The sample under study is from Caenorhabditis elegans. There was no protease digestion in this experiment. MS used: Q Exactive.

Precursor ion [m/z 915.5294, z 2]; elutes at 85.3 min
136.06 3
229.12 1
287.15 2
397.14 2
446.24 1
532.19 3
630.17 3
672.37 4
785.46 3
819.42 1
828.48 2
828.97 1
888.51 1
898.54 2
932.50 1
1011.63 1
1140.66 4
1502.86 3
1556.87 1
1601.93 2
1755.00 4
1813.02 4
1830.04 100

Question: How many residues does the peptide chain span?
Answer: Residue count: 17.

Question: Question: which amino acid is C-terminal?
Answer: Glycine, written G.

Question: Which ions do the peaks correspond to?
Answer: 1830.04 prec, 672.37 y7, 1140.66 y11, 1755.00 b16, 785.46 y8, 1502.86 y14, 828.48 b15^2, 1601.93 y15, 898.54 y9, 229.12 b2, 1011.63 y10, 932.50 b8, 819.42 b7, 1556.87 b14

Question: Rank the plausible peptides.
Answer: {"DIVSFKELLLGANRVVG": "99%"}

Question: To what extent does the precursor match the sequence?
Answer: That is an error of +1.7 ppm, since the calculated m/z is 915.5278.